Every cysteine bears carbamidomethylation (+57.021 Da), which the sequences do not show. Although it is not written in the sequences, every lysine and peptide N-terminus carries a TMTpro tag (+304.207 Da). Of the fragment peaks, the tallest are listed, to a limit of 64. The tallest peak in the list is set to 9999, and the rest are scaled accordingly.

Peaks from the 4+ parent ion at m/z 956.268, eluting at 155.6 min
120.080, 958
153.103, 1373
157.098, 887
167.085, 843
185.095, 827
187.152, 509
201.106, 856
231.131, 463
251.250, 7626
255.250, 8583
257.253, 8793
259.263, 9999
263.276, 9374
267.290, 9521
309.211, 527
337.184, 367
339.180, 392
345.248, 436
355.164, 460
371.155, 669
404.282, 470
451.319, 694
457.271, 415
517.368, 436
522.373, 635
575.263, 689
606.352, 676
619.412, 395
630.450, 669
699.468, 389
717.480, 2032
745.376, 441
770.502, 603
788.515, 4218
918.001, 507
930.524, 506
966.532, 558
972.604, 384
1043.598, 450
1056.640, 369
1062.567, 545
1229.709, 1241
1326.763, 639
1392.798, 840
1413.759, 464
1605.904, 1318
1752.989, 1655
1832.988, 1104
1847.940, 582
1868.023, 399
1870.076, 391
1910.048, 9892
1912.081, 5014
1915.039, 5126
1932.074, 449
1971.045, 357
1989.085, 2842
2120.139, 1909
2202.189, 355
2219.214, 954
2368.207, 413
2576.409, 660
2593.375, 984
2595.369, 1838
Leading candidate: no reliable match
Neutral mass: 3821.043 Da

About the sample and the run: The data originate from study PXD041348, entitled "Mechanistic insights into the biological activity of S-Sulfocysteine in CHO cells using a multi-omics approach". Species: Cricetulus griseus. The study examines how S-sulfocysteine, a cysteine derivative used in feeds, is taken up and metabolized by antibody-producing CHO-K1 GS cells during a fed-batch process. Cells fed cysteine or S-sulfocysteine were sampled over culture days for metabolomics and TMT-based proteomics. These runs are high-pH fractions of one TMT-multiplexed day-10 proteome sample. Recorded for this sample: run type: fraction series; strain: CHO-K1 GS; material: cells; extract: tryptic peptides, high pH reversed-phase fraction; fraction: fraction 4. Proteins were cut into peptides with trypsin. The peptides were measured on timsTOF Pro.